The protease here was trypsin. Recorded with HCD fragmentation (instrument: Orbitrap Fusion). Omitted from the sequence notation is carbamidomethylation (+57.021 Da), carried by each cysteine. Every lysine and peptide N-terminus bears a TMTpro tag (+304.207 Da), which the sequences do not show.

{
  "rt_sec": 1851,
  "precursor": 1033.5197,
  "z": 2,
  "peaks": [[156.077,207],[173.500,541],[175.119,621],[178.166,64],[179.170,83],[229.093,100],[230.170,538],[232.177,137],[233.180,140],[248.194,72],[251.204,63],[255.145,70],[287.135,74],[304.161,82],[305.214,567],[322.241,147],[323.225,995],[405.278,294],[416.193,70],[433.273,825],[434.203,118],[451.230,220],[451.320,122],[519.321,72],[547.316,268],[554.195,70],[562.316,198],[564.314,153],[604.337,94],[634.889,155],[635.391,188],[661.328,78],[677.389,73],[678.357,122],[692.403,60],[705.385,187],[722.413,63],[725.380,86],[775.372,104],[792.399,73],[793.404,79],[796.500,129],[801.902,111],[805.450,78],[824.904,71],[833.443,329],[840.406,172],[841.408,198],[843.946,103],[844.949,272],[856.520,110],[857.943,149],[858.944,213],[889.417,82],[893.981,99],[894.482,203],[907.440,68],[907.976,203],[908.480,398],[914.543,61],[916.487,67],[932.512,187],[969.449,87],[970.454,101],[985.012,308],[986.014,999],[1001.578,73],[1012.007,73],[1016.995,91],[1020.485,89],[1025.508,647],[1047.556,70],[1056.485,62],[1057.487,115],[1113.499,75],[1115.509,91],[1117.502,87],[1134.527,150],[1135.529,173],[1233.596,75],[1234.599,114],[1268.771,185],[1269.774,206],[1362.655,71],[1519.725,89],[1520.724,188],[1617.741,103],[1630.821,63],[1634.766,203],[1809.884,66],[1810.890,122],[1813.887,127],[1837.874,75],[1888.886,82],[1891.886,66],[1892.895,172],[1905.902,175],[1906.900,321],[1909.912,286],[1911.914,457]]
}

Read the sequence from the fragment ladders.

The precursor, m/z 1033.5197 with charge state 2+, has neutral mass 2065.025 Da.

Series: y; read from: C-terminus; start: water plus a proton (19.018):
y1 175.119: +156.101 = R
y2 304.161: +129.042 = E
y3 451.230: +147.069 = F
y4 564.314: +113.084 = L/I
y5 678.357: +114.043 = N
y6 792.399: +114.042 = N
y8 1020.485: +228.086 = a gap that fits M + P, or N + N (order open)
y9 1134.527: +114.042 = N
y10 1233.596: +99.069 = V
y(n) 1519.725: +286.129 = a gap that this step does not resolve
What is left from the last y ion to MH+: 546.31 = a gap that fits N + Q, after taking off the terminal +304.21 (order open)

b series, N-terminal residue first, counted from a proton (1.007):
b1 433.273: +432.266 = Q with the terminal +304.21
b2 547.316: +114.043 = N
b3 604.337: +57.021 = G
b4 705.385: +101.048 = T
b5 833.443: +128.058 = Q
b6 932.512: +99.069 = V

Result: QNGTQVN(228.086 Da)NNLFER, incomplete where a mass is shown. I and L are not distinguished.

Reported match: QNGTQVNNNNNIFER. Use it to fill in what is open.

228.086 Da is NN, whose residues add up to 228.086.
The whole peptide comes to 2065.026 Da, against 2065.025 measured.

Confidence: 99%
What each peak is:
175.12,y1
287.14,y2-NH3
304.16,y2
305.21,intact tag
405.28,a1
433.27,b1
434.20,y3-NH3
451.23,y3
519.32,a2
547.32,b2
564.31,y4
604.34,b3
661.33,y5-NH3
677.39,a4
678.36,y5
705.39,b4
775.37,y6-NH3
792.40,y6
805.45,a5
833.44,b5
889.42,y7-NH3
932.51,b6
1020.49,y8
1117.50,y9-NH3
1134.53,y9
1135.53,y9 iso1
1233.60,y10
1519.73,y13